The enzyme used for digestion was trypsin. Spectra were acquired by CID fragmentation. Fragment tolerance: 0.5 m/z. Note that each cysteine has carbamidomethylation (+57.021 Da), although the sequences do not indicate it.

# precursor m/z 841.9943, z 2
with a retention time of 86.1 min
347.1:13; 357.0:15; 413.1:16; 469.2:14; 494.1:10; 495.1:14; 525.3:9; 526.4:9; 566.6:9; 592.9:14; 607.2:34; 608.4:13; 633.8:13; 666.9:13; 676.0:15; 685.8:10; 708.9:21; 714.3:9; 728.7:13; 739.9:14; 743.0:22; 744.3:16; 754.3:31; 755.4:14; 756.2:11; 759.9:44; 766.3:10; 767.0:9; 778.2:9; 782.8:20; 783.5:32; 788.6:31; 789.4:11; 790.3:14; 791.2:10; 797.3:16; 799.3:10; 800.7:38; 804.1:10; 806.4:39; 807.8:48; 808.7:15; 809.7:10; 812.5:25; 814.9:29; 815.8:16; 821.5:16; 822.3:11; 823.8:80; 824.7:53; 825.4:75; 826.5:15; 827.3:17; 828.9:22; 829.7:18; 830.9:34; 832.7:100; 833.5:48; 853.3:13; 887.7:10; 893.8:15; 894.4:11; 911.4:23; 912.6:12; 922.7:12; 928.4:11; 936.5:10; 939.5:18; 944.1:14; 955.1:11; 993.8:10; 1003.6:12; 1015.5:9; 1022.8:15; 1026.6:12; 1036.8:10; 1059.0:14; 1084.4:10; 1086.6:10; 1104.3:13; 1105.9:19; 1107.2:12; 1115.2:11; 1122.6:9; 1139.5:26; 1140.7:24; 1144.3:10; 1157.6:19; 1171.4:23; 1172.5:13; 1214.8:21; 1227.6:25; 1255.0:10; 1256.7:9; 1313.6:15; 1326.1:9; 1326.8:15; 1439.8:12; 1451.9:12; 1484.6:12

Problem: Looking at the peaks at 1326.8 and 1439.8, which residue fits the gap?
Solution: Spacing 113.0 -> leucine or isoleucine (L/I), residue mass 113.1.

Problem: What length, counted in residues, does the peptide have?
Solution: 17 residues.

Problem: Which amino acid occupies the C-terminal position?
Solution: K (lysine).

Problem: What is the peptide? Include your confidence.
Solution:
1. AQLGVGAFADALLVIPK, almost certain

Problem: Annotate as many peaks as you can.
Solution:
  469.2 b_5
  744.3 b_8
  806.4 y_16++
  832.7 p-H2O++
  939.5 y_9
  1086.6 y_10
  1157.6 y_11
  1214.8 y_12
  1227.6 b_13
  1313.6 y_13
  1326.8 b_14
  1439.8 b_15

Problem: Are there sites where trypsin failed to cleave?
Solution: Zero.

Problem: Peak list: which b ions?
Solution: b5, b8, b13, b14 and b15.

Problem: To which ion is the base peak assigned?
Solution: m/z 832.7 corresponds to p-H2O++, i.e. the whole peptide after loss of water.